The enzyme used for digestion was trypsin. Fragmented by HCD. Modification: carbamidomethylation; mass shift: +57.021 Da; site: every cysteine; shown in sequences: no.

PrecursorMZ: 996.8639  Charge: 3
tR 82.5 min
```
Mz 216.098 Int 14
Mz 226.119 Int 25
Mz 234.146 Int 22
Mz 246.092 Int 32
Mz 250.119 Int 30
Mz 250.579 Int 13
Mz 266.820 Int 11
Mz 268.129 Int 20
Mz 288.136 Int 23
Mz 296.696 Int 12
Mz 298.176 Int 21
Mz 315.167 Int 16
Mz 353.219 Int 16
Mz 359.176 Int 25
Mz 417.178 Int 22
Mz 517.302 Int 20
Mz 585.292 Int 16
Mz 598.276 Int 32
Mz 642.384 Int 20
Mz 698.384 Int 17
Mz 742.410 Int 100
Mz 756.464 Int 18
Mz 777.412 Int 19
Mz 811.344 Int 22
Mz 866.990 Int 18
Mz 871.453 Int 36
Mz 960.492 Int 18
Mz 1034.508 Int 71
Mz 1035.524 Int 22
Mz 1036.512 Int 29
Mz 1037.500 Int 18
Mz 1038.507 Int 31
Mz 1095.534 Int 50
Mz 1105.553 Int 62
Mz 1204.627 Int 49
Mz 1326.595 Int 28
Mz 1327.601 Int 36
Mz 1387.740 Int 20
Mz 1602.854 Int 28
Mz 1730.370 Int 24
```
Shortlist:
#1 TWETNLTLTVNLPTSLVAYEPQEQLK - 90%
Molecular formula: C135H214N32O44
Monoisotopic mass: 2987.5492 Da
Precursor mass error: +6.9 ppm
Explained intensity: 39%
Bonds covered: 9 of 25
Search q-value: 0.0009
Measured neutral mass: 2987.570 Da
Residues the ladder does not order: T1-W2, T4-L12, P13-L16, P21-Q22, E23-K26
Interpreted peaks: 288.136 -> b2, 315.167 -> internal TVN, 417.178 -> b3, 517.302 -> y4, 742.410 -> y6, 871.453 -> y7, 1034.508 -> y8, 1105.553 -> y9, 1204.627 -> y10, 1602.854 -> y14